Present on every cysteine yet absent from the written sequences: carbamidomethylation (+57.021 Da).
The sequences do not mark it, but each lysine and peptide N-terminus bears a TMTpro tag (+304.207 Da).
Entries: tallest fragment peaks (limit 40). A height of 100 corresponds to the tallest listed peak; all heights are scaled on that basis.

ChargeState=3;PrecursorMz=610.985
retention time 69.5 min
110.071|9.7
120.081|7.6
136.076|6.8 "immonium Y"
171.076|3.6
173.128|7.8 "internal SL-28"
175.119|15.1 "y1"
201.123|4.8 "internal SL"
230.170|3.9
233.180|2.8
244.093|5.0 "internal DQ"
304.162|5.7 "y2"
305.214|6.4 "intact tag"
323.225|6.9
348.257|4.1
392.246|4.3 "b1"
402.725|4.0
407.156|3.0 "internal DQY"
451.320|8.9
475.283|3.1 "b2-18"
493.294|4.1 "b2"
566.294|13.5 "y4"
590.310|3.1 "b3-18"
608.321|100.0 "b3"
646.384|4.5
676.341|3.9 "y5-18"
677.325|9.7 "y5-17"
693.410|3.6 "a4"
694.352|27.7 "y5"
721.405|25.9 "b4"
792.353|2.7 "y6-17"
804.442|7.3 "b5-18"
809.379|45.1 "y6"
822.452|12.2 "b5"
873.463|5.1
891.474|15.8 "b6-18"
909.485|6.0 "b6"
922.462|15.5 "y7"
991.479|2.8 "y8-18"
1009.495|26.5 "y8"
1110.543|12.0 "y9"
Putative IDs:
1. STDITSLDQYVER | 99%
Mods: only the fixed ones; Monoisotopic mass: 1829.9332 Da; Share of listed intensity explained: 87%; Bond coverage: 11 of 12; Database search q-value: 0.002; Protein: Endoplasmin (Hsp90b1, Q66HD0); Organism: Rattus norvegicus; Observed mass: 1829.933 Da; Order not shown by the fragments: Y10-V11

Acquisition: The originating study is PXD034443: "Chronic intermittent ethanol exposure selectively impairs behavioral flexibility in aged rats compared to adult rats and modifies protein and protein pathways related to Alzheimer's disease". Organism: Rattus norvegicus. Experimental condition: material: hippocampus; time: aged (70 weeks old at start); tmt mix: ethanol gavage and water gavage rats; fraction: 15. Digestion of the proteins employed trypsin. The measurements were made on Q Exactive HF.